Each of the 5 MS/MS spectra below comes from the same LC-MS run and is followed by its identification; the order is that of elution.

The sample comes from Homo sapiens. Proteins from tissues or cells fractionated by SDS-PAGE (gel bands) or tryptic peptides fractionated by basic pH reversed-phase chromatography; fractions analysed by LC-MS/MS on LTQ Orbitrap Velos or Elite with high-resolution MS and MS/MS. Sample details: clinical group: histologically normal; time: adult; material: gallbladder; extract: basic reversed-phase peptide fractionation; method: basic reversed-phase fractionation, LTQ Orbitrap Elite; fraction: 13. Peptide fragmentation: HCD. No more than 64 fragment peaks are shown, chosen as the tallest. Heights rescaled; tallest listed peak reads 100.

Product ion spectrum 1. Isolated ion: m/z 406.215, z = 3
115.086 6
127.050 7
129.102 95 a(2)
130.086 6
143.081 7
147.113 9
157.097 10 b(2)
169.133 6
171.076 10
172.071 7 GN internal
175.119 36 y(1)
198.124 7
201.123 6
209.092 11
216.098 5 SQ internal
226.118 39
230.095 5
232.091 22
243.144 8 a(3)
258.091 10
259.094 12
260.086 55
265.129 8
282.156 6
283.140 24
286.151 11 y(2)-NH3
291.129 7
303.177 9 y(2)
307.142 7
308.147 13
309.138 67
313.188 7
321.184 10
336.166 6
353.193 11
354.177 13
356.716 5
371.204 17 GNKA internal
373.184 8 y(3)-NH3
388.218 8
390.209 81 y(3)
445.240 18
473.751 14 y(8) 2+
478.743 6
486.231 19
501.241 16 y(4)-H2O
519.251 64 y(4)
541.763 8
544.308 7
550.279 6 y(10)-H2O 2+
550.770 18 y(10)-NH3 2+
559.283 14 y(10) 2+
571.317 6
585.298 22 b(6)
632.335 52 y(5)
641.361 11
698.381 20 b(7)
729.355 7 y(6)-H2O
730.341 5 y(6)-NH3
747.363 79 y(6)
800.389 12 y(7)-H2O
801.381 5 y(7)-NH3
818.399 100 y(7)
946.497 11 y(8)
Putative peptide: VGNKADLESQR
Reliability: 0.99
PTMs: none | Intensity explained: 60% | Protein match: Ras-related protein R-Ras (RRAS, P10301) | Species: Homo sapiens | Residues whose order the peaks leave open: none

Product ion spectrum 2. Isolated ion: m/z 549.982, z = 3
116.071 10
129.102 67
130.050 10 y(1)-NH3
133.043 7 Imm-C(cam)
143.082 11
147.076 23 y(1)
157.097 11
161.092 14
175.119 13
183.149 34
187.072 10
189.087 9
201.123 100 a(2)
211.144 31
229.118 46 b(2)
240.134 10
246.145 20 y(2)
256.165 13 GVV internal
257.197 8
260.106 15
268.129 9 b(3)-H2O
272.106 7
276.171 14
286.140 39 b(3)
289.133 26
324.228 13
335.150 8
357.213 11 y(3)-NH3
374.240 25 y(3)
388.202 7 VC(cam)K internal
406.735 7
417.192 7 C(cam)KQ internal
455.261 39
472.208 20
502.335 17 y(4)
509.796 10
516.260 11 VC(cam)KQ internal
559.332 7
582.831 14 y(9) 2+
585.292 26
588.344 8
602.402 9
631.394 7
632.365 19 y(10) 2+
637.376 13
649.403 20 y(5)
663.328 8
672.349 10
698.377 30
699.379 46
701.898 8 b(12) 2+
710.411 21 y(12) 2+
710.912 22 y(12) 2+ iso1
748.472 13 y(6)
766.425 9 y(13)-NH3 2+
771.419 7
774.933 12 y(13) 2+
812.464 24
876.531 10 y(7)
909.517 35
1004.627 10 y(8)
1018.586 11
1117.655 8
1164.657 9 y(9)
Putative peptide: VEGVVC(cam)KQVFKKVQ
Reliability: 0.99
PTMs: carbamidomethylation on C6 | Intensity explained: 45% | Protein match: Retinol-binding protein 1 (RBP1, P09455) | Species: Homo sapiens | Residues whose order the peaks leave open: none

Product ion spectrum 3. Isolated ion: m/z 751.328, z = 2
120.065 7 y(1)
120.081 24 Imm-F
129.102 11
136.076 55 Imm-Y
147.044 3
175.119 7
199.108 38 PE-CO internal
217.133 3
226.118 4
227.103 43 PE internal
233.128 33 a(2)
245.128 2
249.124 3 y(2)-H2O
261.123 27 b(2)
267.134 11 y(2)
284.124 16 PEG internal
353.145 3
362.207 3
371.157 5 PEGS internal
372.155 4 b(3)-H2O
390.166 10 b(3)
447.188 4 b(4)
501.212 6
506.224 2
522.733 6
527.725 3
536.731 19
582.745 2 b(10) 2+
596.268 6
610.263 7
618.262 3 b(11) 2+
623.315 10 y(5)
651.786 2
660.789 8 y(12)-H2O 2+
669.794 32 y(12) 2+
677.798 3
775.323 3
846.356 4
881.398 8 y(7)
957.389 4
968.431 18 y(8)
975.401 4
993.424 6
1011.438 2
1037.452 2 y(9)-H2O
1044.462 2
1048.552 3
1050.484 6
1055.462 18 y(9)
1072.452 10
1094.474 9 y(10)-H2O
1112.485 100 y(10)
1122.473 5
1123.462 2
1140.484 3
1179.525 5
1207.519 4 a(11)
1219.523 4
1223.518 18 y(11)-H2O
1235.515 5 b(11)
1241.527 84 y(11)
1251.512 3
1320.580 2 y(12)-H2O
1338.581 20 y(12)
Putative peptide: YPEGSSEEREAFT
Reliability: 0.99
PTMs: none | Intensity explained: 80% | Protein match: Protein-glutamine gamma-glutamyltransferase 2 (TGM2, P21980) | Species: Homo sapiens | Residues whose order the peaks leave open: R9-E10

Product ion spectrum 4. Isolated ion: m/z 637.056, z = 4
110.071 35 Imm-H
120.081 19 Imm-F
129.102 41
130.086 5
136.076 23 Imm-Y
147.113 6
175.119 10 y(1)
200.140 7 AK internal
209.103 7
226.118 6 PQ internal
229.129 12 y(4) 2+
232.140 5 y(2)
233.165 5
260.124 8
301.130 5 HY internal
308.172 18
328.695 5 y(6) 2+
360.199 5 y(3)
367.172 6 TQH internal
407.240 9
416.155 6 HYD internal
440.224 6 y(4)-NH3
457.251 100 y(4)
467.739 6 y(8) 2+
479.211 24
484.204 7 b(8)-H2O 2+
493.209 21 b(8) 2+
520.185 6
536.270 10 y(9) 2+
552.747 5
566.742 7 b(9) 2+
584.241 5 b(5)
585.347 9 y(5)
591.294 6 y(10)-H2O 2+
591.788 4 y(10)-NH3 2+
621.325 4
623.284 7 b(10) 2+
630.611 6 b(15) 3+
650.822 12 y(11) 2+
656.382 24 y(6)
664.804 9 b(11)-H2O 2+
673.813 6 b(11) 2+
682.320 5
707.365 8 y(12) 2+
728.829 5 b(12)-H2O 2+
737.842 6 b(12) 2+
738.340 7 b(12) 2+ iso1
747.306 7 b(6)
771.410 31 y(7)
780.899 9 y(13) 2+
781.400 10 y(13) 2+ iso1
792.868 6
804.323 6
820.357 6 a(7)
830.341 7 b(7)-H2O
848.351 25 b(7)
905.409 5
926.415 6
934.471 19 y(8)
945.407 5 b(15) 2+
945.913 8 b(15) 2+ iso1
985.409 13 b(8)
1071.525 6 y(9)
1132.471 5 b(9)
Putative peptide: (pyro)-QDNSRYTHFLTQHYDAKPQGR
Reliability: 0.99
PTMs: cyclisation to pyroglutamate on the N-terminus | Intensity explained: 78% | Protein match: Angiogenin (ANG, P03950) | Species: Homo sapiens | Residues whose order the peaks leave open: Q1-R5

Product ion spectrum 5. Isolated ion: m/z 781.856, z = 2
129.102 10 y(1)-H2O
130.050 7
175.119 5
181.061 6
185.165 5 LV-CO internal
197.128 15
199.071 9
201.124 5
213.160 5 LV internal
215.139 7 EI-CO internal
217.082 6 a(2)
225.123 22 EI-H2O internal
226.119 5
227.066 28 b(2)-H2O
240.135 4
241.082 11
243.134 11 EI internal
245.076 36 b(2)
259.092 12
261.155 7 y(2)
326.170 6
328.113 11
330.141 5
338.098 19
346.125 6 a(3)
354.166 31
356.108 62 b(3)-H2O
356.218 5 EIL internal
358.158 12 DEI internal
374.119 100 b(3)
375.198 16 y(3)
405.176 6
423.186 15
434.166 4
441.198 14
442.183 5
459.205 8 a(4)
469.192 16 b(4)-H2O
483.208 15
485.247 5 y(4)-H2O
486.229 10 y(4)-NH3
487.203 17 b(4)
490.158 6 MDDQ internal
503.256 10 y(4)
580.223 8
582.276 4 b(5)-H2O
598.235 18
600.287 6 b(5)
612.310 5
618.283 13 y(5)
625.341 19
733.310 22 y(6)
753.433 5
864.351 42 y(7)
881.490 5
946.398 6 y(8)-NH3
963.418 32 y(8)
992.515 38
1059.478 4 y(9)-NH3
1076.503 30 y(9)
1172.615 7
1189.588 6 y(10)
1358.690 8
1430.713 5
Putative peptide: EDEILVMDDQNNK
Reliability: 0.99
PTMs: none | Intensity explained: 64% | Protein match: Myosin-11 (MYH11, P35749) | Species: Homo sapiens | Residues whose order the peaks leave open: E1-D2, N12-K13